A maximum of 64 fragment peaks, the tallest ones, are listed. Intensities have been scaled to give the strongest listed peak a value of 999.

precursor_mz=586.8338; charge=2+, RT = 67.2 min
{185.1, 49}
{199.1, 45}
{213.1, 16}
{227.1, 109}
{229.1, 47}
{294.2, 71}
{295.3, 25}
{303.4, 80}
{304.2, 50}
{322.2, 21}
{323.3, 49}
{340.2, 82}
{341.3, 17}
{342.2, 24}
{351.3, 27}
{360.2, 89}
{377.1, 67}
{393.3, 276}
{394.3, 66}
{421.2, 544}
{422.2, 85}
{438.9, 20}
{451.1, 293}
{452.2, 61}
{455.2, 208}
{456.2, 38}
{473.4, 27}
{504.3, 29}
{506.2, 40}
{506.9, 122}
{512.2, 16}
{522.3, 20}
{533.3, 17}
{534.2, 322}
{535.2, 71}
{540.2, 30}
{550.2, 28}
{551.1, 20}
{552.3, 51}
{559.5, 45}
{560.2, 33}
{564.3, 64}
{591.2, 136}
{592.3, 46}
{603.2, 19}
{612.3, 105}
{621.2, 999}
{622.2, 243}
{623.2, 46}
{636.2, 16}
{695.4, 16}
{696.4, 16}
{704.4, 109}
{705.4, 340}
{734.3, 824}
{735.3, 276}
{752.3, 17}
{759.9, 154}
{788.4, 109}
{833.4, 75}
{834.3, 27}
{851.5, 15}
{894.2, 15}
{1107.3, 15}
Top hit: EPLVLGLFER - 0.99
Modifications: none
Theoretical neutral mass: 1171.6601 Da
Error: -6.0 ppm
Protein: Transcriptional regulator, TetR family (PP_5006, Q88D22)
Organism: Pseudomonas putida
Matched peaks: 199.1 is a2 | 227.1 is b2 | 322.2 is b3-H2O | 340.2 is b3 | 421.2 is b4-H2O | 422.2 is b4-H2O iso1 | 451.1 is y3 | 452.2 is y3 iso1 | 534.2 is b5-H2O | 535.2 is b5-H2O iso1 | 552.3 is b5 | 564.3 is y4 | 591.2 is b6-H2O | 603.2 is y5-H2O | 621.2 is y5 | 622.2 is y5 iso1 | 704.4 is b7-H2O | 734.3 is y6 | 735.3 is y6 iso1 | 833.4 is y7 | 834.3 is y7 iso1 | 851.5 is b8-H2O

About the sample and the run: The material is from Pseudomonas putida KT2440. Experimental condition: strain: KT2440; material: soluble cell lysate, Ni-Sepharose eluate; treatment: His6-PhaF bait pull-down; medium: M63 nitrogen-limited minimal medium with 15 mM sodium octanoate; time: 24 hours; extract: Ni-Sepharose affinity elution. enzyme=trypsin. Mass spectrometer LTQ Orbitrap Velos, fragmentation CID. Fragment masses are of low resolution, good to about 0.5 m/z.